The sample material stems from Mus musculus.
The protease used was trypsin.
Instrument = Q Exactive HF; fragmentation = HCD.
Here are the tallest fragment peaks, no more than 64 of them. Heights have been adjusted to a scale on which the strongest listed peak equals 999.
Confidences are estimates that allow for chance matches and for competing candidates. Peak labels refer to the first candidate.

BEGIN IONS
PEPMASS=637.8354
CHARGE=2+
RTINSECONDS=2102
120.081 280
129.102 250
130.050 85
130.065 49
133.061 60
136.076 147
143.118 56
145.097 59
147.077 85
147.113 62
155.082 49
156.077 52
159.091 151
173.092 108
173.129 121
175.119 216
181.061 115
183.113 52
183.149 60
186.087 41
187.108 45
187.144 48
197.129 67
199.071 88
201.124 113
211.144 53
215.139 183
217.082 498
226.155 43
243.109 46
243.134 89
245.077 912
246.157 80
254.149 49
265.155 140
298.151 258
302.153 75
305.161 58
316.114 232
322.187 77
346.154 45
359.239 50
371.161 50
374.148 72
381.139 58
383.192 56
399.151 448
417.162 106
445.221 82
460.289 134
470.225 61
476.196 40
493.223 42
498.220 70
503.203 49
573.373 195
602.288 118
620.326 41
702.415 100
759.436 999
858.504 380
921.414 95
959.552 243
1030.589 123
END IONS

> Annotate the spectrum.
145.097 int(AT-CO)
155.082 int(AT-H2O)
173.092 int(AT)
173.129 int(TV-CO)
175.119 y1
183.113 int(TV-H2O)
187.144 int(IT-CO)
197.129 int(IT-H2O)
201.124 int(TV)
215.139 int(IT)
217.082 a2
243.134 int(EI)
245.077 b2
246.157 y2
316.114 b3
359.239 y3
399.151 b4-H2O
417.162 b4
460.289 y4
498.220 b5-H2O
573.373 y5
702.415 y6
759.436 y7
858.504 y8
959.552 y9
1030.589 y10

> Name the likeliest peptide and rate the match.
1) DEATVGEITIAR (prob. 0.99)

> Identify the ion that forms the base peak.
The peak at m/z 759.436 is y7: the last 7 residues (GEITIAR), charge 1+.

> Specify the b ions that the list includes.
b2, b3 and b4.

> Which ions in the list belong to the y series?
y1, y2, y3, y4, y5, y6, y7, y8, y9 and y10.